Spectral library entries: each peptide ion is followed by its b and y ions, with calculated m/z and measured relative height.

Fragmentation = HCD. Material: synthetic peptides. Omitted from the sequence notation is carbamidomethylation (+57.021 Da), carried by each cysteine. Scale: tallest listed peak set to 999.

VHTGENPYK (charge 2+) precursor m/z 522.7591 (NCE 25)
808.384 999 "y(7)"
237.135 669 "b(2)"
473.225 635 "y(8)^2"
707.336 139 "y(6)"
338.182 135 "b(3)"
638.289 63 "b(6)"
147.113 55 "y(1)"
407.229 46 "y(3)"
368.175 34 "b(7)^2"

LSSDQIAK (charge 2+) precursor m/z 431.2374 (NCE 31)
748.384 999 "y(7)"
661.352 710 "y(6)"
218.150 294 "y(2)"
201.123 278 "b(2)"
331.234 197 "y(3)"
147.113 156 "y(1)"
459.293 148 "y(4)"
531.241 147 "b(5)"
574.320 117 "y(5)"
644.325 11 "b(6)"
403.182 7 "b(4)"

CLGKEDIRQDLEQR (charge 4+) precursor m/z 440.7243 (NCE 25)
496.258 999 "y(12)^3"
432.220 615 "y(3)"
608.293 547 "b(10)^2"
303.178 492 "y(2)"
533.953 458 "y(13)^3"
405.864 433 "b(10)^3"
529.291 390 "y(8)^2"
651.326 376 "y(10)^2"
586.805 204 "y(9)^2"
664.835 179 "b(11)^2"
472.749 102 "y(7)^2"
545.304 88 "y(4)"
175.119 74 "y(1)"
743.884 74 "y(12)^2"
274.122 63 "b(2)"
703.308 57 "b(6)"
477.251 57 "y(11)^3"
352.158 57 "b(6)^2"
715.373 29 "y(11)^2"
660.331 15 "y(5)"
216.614 12 "y(3)^2"
331.143 12 "b(3)"
486.573 11 "b(12)^3"
294.644 10 "b(5)^2"
788.390 9 "y(6)"

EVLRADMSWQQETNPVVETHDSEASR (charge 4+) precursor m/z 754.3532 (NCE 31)
663.818 999 "y(12)^2"
902.440 776 "b(8)"
1031.439 376 "y(9)"
1088.519 342 "b(9)"
815.408 315 "b(7)"
771.363 303 "y(14)^2"
1130.507 303 "y(10)"
899.914 213 "y(16)^2"
1326.628 210 "y(12)"
1216.578 208 "b(10)"
684.367 204 "b(6)"
801.349 197 "y(7)"
565.757 188 "y(10)^2"
720.839 181 "y(13)^2"
835.884 180 "y(15)^2"
549.263 178 "y(5)"
175.119 107 "y(1)"
516.223 82 "y(9)^2"
672.822 76 "b(11)^2"
333.188 71 "y(3)"
947.431 65 "b(25)^3"
615.291 64 "y(11)^2"
229.118 61 "b(2)"
608.793 57 "b(10)^2"
1229.576 56 "y(11)"
451.702 51 "y(8)^2"
401.178 44 "y(7)^2"
600.278 44 "y(16)^3"
737.343 43 "b(12)^2"
963.943 43 "y(17)^2"
442.881 41 "y(12)^3"
929.431 38 "y(24)^3"
498.303 36 "b(4)"
1344.636 33 "b(11)"
544.763 29 "b(9)^2"
262.151 24 "y(2)"

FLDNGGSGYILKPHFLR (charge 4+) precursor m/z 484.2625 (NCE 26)
669.383 999 "y(5)"
722.907 973 "y(13)^2"
512.327 815 "y(8)^2"
622.369 641 "y(10)^2"
455.785 598 "y(7)^2"
665.885 434 "y(11)^2"
593.858 409 "y(9)^2"
694.396 366 "y(12)^2"
261.160 333 "b(2)"
558.630 275 "y(15)^3"
399.243 248 "y(6)^2"
335.195 220 "y(5)^2"
444.259 169 "y(11)^3"
415.249 161 "y(10)^3"
396.241 159 "y(9)^3"
596.325 159 "y(16)^3"
779.928 154 "y(14)^2"
482.273 132 "y(13)^3"
797.478 130 "y(6)"
376.187 129 "b(3)"
837.442 128 "y(15)^2"
341.887 110 "y(8)^3"
520.288 109 "y(14)^3"
910.562 102 "y(7)"
435.271 90 "y(3)"
490.230 65 "b(4)"
748.326 61 "b(8)"
175.119 58 "y(1)"
604.273 56 "b(6)"
463.266 55 "y(12)^3"
572.330 40 "y(4)"
911.389 36 "b(9)"
288.203 33 "y(2)"
1023.646 22 "y(8)"
304.192 17 "y(7)^3"
286.669 16 "y(4)^2"

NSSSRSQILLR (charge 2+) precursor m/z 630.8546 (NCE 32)
175.119 999 "y(1)"
1086.590 414 "b(10)"
973.506 313 "b(9)"
729.462 303 "y(6)"
860.422 249 "b(8)"
202.082 192 "b(2)"
747.338 138 "b(7)"
288.203 117 "y(2)"
401.287 110 "y(3)"
430.715 100 "b(8)^2"
532.247 99 "b(5)"
530.317 77 "y(9)^2"
514.371 76 "y(4)"
642.430 71 "y(5)"
487.257 50 "b(9)^2"
573.833 48 "y(10)^2"
543.799 41 "b(10)^2"
486.801 40 "y(8)^2"
374.173 37 "b(7)^2"
619.279 34 "b(6)"
289.114 21 "b(3)"

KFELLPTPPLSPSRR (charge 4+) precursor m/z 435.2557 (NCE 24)
455.267 999 "y(8)^2"
554.317 447 "y(10)^2"
406.741 381 "y(7)^2"
631.381 371 "b(5)"
518.297 339 "b(4)"
303.847 239 "y(8)^3"
369.880 171 "y(10)^3"
505.791 106 "y(9)^2"
829.482 42 "b(7)"
405.213 35 "b(3)"
175.119 28 "y(1)"
812.474 23 "y(7)"
364.721 17 "b(6)^2"
415.245 15 "b(7)^2"
276.171 14 "b(2)"
602.337 11 "y(5)"
358.214 11 "y(6)^2"
316.194 10 "b(5)^2"
515.305 9 "y(4)"
271.496 8 "y(7)^3"
715.421 8 "y(6)"
301.672 8 "y(5)^2"
909.526 6 "y(8)"
258.156 5 "y(4)^2"
667.401 4 "y(12)^2"
537.307 3 "y(14)^3"
488.284 3 "y(13)^3"

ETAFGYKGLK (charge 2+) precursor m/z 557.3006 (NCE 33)
665.398 999 "y(6)"
812.466 647 "y(7)"
883.504 562 "y(8)"
406.737 297 "y(7)^2"
317.218 259 "y(3)"
445.313 218 "y(4)"
147.113 204 "y(1)"
442.255 178 "y(8)^2"
231.098 149 "b(2)"
608.377 139 "y(5)"
492.779 90 "y(9)^2"
302.135 84 "b(3)"
984.551 46 "y(9)"
967.488 36 "b(9)"
333.203 34 "y(6)^2"
260.197 33 "y(2)"
854.404 25 "b(8)"
669.288 13 "b(6)"

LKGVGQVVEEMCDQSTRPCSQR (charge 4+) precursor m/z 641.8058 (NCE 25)
892.361 999 "y(14)^2"
697.799 660 "y(11)^2"
827.840 455 "y(13)^2"
682.425 366 "b(7)"
763.319 359 "y(12)^2"
617.783 293 "y(10)^2"
941.896 228 "y(15)^2"
560.270 160 "y(9)^2"
583.356 120 "b(6)"
1039.578 112 "b(10)"
781.493 97 "b(8)"
341.716 94 "b(7)^2"
496.241 80 "y(8)^2"
628.266 77 "y(15)^3"
520.293 66 "b(10)^2"
509.215 66 "y(12)^3"
455.771 55 "b(9)^2"
910.536 47 "b(9)"
175.119 46 "y(1)"
595.243 45 "y(14)^3"
647.293 41 "y(5)"
391.250 32 "b(8)^2"
465.535 28 "y(11)^3"

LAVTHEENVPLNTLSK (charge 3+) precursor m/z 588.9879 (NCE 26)
772.456 999 "y(7)"
894.432 529 "b(8)"
386.732 524 "y(7)^2"
993.500 206 "b(9)"
790.918 191 "y(14)^2"
447.719 137 "b(8)^2"
826.436 116 "y(15)^2"
675.404 88 "y(6)"
185.128 85 "b(2)"
562.320 81 "y(5)"
780.389 57 "b(7)"
497.254 53 "b(9)^2"
690.859 40 "y(12)^2"
741.383 36 "y(13)^2"
651.346 23 "b(6)"
448.277 20 "y(4)"
234.145 19 "y(2)"
522.303 19 "b(5)"
871.525 16 "y(8)"
390.698 16 "b(7)^2"
436.266 16 "y(8)^2"
147.113 12 "y(1)"
347.229 11 "y(3)"
985.568 11 "y(9)"
1243.653 7 "y(11)"
545.780 5 "b(10)^2"
1114.610 5 "y(10)"
284.197 4 "b(3)"